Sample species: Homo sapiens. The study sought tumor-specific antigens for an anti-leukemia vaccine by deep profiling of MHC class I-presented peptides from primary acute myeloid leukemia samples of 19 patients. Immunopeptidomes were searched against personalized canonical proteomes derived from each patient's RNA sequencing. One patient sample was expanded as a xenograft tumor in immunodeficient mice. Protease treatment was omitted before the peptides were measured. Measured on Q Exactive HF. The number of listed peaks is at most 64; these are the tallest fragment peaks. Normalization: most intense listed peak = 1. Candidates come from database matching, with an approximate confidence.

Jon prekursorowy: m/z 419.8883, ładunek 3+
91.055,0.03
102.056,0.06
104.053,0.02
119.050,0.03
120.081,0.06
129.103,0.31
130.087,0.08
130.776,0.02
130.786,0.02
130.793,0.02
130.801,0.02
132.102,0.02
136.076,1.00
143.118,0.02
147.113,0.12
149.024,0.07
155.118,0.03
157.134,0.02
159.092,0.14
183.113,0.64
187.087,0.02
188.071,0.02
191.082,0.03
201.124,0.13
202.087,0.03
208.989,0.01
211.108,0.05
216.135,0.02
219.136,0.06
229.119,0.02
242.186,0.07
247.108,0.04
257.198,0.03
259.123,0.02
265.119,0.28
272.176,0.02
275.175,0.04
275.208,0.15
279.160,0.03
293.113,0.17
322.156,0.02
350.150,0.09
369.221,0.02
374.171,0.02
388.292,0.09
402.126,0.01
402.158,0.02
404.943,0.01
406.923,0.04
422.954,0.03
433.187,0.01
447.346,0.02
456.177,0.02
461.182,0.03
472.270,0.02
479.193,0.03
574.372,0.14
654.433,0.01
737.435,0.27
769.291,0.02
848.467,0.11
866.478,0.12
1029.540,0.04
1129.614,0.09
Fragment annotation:
147.11 → y1
275.21 → y2
388.29 → y3
574.37 → y4
737.44 → y5
369.22 → y5 2+
866.48 → y6
1029.54 → y7
229.12 → b2
129.10 → y1-H2O
130.09 → y1-NH3
257.20 → y2-H2O
848.47 → y6-H2O
211.11 → b2-H2O
374.17 → b3-H2O
102.06 → a1
201.12 → a2
242.19 → int IK
265.12 → int YE-CO
293.11 → int YE
322.16 → int YW-CO
350.15 → int YW
456.18 → int YEY
461.18 → int EYW-H2O
479.19 → int EYW
136.08 → Y immonium
159.09 → W immonium
Interpretation: EVYEYWIKK - very strong, 99%
Molecular formula: C62H88N12O16
Calculated mass: 1256.6441 Da
Intensity explained: 69%
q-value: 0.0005
Protein match: Enhancer of polycomb homolog 1 (EPC1, Q9H2F5)
Observed mass: 1256.643 Da
Order not shown by the fragments: E1-V2